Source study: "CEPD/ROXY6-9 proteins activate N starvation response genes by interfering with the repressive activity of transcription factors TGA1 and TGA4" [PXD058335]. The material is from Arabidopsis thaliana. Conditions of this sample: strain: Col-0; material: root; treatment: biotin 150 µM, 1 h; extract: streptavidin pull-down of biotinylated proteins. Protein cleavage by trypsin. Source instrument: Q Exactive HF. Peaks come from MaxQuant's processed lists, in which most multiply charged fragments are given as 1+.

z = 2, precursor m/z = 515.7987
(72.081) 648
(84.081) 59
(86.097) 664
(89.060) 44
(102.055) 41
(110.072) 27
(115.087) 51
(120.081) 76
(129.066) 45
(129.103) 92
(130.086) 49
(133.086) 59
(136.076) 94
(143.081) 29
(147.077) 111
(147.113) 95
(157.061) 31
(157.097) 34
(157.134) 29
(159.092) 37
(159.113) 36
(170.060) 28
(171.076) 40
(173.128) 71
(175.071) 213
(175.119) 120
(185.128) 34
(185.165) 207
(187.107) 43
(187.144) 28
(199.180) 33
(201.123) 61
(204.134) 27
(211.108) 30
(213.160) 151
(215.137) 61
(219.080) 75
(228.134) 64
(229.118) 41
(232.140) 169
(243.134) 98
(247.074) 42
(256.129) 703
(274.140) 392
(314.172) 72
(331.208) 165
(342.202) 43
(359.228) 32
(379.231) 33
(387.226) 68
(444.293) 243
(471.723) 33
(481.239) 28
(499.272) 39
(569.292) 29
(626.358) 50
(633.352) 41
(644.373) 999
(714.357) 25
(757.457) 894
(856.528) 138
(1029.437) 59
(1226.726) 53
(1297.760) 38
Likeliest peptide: SSVLEALVGR 0.99
Modifications: none; Chemical formula: C44H79N13O15; Monoisotopic mass: 1029.5819 Da; Precursor mass error: +1.0 ppm; Explained intensity: 81%; Cleavages seen: 7 of 9; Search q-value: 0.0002; Neutral mass: 1029.583 Da; Order not fixed by the main ion series: E5-A6
Matched peaks: y(1) = 175.119; y(2) = 232.140; y(3) = 331.208; y(4) = 444.293; y(6) = 644.373; y(7) = 757.457; y(7)^2 = 379.231; y(8) = 856.528; b(2) = 175.071; b(3) = 274.140; b(4) = 387.226; y(6)-H2O = 626.358; b(2)-H2O = 157.061; b(3)-H2O = 256.129; b(6)-H2O = 569.292; a(2) = 147.077; a(4) = 359.228; internal VG-CO = 129.103; internal VG = 157.097; internal AL-CO = 157.134; internal SV-CO = 159.113; internal AL = 185.128; internal VL-CO = 185.165; internal SV = 187.107; internal VL = 213.160; internal LE = 243.134; internal LEA = 314.172; internal VLE = 342.202; immonium V = 72.081; immonium L/I = 86.097; immonium E = 102.055